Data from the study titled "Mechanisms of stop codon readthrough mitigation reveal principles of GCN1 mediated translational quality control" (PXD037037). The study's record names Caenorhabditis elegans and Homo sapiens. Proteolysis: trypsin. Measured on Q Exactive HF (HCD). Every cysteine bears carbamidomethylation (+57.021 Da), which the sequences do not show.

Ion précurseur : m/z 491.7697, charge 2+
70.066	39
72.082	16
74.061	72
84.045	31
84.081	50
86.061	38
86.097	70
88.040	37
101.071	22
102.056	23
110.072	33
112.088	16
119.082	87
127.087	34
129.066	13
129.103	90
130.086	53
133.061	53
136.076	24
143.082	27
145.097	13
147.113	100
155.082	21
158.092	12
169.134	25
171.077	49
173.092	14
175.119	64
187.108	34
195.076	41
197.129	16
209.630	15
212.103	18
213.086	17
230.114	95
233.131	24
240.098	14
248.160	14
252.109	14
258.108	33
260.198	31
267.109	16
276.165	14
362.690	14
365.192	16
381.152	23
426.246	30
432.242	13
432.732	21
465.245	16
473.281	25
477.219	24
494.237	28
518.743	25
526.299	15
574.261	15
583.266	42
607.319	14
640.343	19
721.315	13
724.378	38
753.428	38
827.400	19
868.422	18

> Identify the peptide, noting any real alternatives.
TQINHEIK
Probability correct: 99%

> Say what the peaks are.
147.113  y1
230.114  b2
129.103  y1-18
74.061  a1
86.097  Imm-L/I
130.086  y1-17
84.081  Imm-K-17
753.428  y6
110.072  Imm-H
260.198  y2
84.045  Imm-E-18
494.237  int. INHE
381.152  int. NHE
102.056  Imm-E
101.071  Imm-Q
432.732  y7-17^2
640.343  y5
212.103  b2-18
213.086  b2-17
365.192  int. INH
526.299  y4
432.242  y7-18^2